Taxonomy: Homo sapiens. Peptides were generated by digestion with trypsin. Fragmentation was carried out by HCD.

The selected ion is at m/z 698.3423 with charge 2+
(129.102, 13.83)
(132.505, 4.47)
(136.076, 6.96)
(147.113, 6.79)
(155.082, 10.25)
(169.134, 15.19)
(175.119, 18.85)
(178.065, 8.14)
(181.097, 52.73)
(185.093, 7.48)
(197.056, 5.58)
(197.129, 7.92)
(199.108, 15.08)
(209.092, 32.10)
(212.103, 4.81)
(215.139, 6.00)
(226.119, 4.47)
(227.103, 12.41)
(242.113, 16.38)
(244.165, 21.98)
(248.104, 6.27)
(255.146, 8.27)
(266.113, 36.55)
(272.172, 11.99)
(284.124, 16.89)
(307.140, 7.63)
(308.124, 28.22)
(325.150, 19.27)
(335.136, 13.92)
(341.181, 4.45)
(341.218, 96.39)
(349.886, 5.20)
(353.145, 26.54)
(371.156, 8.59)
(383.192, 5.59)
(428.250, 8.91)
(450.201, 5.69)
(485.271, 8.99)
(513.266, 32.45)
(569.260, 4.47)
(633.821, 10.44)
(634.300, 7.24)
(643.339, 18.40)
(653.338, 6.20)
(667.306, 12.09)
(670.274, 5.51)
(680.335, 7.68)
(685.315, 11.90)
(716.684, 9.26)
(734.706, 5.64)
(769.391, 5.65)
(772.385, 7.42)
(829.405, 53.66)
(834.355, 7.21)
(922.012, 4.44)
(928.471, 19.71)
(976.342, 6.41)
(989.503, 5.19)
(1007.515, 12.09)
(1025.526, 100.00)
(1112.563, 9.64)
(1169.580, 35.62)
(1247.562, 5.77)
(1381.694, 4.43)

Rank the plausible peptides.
{"(+42.01)-SPGSPVGEGTGSPPK": "almost certain, 99%"}

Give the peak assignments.
129.102 (y1-H2O), 147.113 (y1), 155.082 (internal PG), 169.134 (internal PV-CO), 185.093 (internal SP), 197.129 (internal PV), 199.108 (a2), 209.092 (b2-H2O), 227.103 (b2), 242.113 (internal PGS), 244.165 (y2), 266.113 (b3-H2O), 284.124 (b3), 341.181 (internal GSPV), 341.218 (y3), 353.145 (b4-H2O), 371.156 (b4), 383.192 (internal PVGE), 428.250 (y4), 450.201 (b5-H2O), 485.271 (y5), 513.266 (y11²⁺), 633.821 (y14²⁺), 643.339 (y7), 772.385 (y8), 829.405 (y9), 928.471 (y10), 1007.515 (y11-H2O), 1025.526 (y11), 1112.563 (y12), 1169.580 (y13)

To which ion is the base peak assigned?
The peak at m/z 1025.526 is assigned to y11, which represents the last 11 residues (PVGEGTGSPPK), charge 1+.